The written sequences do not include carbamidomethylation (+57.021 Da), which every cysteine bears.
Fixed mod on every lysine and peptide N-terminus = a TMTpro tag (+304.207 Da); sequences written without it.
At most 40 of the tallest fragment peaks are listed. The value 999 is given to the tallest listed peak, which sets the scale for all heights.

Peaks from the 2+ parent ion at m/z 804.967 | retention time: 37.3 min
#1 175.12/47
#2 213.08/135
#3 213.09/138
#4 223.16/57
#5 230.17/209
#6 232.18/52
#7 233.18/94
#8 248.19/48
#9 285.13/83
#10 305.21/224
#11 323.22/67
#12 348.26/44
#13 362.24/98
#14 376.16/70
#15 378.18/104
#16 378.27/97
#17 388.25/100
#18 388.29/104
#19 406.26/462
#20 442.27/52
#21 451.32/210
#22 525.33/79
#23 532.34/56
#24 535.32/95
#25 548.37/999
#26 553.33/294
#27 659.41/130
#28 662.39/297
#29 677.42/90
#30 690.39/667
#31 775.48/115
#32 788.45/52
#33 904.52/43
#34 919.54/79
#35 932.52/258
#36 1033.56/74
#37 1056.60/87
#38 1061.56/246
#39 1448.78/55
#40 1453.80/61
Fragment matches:
FH internal	285.13
tag ion	305.21
a1	378.27
b1	406.26
y1	451.32
a2	525.33
b2-H2O	535.32
y2	548.37
b2	553.33
y3-H2O	659.41
a3	662.39
y3	677.42
b3	690.39
y4-H2O	788.45
a5	904.52
y5	919.54
b5	932.52
a6	1033.56
y6	1056.60
b6	1061.56
Likeliest peptide: TFHIEEPK
Reliability: 0.99
Modifications: only the fixed ones | Molecular formula: C62[13C]14H119N13[15N]4O20 | Backbone bonds with an ion: 6 of 7 | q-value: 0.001 | Protein's organism: Rattus norvegicus | Precursor neutral mass: 1607.919 Da | Residues whose order the peaks leave open: I4-E5

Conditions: Taxon: Rattus norvegicus. Conditions of this sample: material: whole brain. Digested with trypsin. MS2 spectra: HCD, acquired on Orbitrap Fusion.